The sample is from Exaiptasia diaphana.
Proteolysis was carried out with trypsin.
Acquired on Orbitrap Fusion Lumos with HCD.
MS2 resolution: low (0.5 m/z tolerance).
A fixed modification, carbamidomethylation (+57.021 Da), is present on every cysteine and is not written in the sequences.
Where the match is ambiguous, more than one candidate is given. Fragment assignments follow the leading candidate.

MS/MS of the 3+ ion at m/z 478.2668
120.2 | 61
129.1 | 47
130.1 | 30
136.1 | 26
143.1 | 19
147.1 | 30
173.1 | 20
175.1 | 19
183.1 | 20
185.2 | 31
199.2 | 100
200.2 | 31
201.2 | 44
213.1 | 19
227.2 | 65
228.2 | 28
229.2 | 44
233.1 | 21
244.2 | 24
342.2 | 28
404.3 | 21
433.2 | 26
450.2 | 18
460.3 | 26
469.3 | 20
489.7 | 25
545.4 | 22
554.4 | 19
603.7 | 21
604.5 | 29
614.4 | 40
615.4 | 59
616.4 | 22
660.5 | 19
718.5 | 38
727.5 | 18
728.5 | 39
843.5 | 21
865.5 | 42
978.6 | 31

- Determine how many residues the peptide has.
  A total of 12 residues.

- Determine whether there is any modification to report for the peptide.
  No, nothing to report.

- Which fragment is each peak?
  y1 +K: 147.1
y2 +P: 244.2
y3 +C: 404.3
y6 +ADK: 718.5
y7 +F: 865.5
y7++: 433.2
y8 +L: 978.6
y8++: 489.7
y9++ +E: 554.4
y10++ +V: 603.7
y11++ +L: 660.5
b2 +IL: 227.2
y1-H2O: 129.1
y9-H2O++: 545.4
a2: 199.2
F immonium: 120.2

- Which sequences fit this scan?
  1) ILVELFADKCPK - firm, 99%

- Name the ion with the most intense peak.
  m/z 199.2 is identified as a2, representing the first 2 residues (IL), charge 1+, minus CO.

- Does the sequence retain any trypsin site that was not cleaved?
  1, on the C-terminal side of K9.

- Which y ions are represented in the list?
  y1, y2, y3, y6, y7, y8, y9, y10 and y11.

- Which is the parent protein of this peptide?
  peptidylprolyl isomerase (A0A913Y6A7), residues 26 to 37.